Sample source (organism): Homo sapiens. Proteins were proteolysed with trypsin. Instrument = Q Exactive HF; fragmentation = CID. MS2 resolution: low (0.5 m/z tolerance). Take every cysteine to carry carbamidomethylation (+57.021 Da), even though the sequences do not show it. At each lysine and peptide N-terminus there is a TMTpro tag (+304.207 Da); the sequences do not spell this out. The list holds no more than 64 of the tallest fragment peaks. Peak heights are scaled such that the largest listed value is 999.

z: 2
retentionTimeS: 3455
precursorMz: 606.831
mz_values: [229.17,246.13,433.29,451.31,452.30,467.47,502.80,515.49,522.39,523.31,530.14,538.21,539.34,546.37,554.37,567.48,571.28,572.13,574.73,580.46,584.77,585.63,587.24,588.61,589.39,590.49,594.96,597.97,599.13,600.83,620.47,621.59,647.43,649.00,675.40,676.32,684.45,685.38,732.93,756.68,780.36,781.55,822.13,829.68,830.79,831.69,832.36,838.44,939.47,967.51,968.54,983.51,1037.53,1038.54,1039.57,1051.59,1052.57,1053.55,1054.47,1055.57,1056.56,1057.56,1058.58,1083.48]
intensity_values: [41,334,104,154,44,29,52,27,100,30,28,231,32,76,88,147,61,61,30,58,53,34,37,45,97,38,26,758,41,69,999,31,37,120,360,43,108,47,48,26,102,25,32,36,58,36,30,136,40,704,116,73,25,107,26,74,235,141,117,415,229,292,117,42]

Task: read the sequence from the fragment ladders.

In neutral form, the 2+ precursor at m/z 606.831 has a mass of 1211.647 Da.

We read the y series from the C-terminus, starting from water plus a proton (19.018):
y2 246.13: +227.11 = a gap that could be A + R, or L/I + N, or Q + V
y4 538.21: +292.08 = a gap that could be E + Y
y6 780.36: +242.15 = a gap that could be E + L/I, or N + Q
Between the last y ion and the whole peptide (MH+): 432.29 = Q with the terminal +304.21

Here is the b series, read from the N-terminus and starting from a proton (1.007):
b1 433.29: +432.28 = Q with the terminal +304.21
b2 546.37: +113.08 = L/I
b3 675.40: +129.03 = E
b4 838.44: +163.04 = Y
b5 967.51: +129.07 = E
b6 1038.54: +71.03 = A
From: last b ion; to: whole peptide (MH+ - H2O); difference: 156.10 = R

The peptide comes out as QLEYEAR, calculated mass 1211.647 Da. Caveat: nothing in these steps tells L from I.

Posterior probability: 99%
Fragment assignments:
229.17 → y(2)-NH3
246.13 → y(2)
433.29 → b(1)
538.21 → y(4)
539.34 → y(4) isotope
546.37 → b(2)
597.97 → precursor-H2O++
647.43 → a(3)
675.40 → b(3)
676.32 → b(3) isotope
780.36 → y(6)
781.55 → y(6) isotope
838.44 → b(4)
939.47 → a(5)
967.51 → b(5)
968.54 → b(5) isotope
1038.54 → b(6)
1039.57 → b(6) isotope